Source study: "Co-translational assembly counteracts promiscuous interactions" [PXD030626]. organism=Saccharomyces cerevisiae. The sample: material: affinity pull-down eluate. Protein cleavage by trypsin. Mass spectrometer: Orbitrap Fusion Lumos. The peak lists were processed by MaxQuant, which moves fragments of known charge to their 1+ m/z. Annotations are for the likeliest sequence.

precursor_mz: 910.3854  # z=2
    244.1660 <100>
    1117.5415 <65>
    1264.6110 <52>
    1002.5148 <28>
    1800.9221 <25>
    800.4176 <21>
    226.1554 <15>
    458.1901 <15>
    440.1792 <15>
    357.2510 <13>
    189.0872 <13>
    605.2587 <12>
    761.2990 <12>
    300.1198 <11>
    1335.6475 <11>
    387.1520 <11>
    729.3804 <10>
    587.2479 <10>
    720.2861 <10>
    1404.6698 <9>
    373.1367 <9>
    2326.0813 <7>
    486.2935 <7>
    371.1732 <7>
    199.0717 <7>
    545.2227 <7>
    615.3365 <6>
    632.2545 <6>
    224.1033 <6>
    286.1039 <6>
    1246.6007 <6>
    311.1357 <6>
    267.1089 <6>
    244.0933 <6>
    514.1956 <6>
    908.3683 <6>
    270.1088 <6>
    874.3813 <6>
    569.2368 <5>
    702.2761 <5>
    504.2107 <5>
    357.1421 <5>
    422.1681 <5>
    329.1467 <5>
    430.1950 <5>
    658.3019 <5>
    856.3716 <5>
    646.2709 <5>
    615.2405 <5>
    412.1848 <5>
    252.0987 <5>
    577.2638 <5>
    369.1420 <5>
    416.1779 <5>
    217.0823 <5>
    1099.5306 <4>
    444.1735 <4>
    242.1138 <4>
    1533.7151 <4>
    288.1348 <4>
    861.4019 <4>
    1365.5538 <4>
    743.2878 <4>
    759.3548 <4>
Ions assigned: 244.1660: y2 +PK | 357.2510: y3 +I | 486.2935: y4 +E | 615.3365: y5 +E | 729.3804: y6 +N | 800.4176: y7 +A | 1002.5148: y9 +TT | 1117.5415: y10 +D | 1264.6110: y11 +F | 1335.6475: y12 +A | 189.0872: b2 +TS | 226.1554: y2-H2O | 1099.5306: y10-H2O | 1246.6007: y11-H2O | 1404.6698: y13-H3PO4 | 1533.7151: y14-H3PO4 | 300.1198: b3-H2O | 387.1520: b4-H3PO4 | 458.1901: b5-H3PO4 | 605.2587: b6-H3PO4 | 720.2861: b7-H3PO4 | 1365.5538: b13-H3PO4 | 861.4019: parent-H3PO4^2 | 199.0717: internal SE-H2O | 217.0823: internal SE | 244.0933: internal NE | 373.1367: internal NEE | 416.1779: internal TANE | 444.1735: internal ANEE
Rank 1: TSES(ph)AFDTTANEEIPK - probable, 95%
PTMs: phosphorylation on S4
Formula: C73H115N18O34P
Mass error: +0.1 ppm
Intensity explained: 67%
Bond coverage: 11 of 15
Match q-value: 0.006
Residues the ladder does not order: T1-S2, E3-S4, P15-K16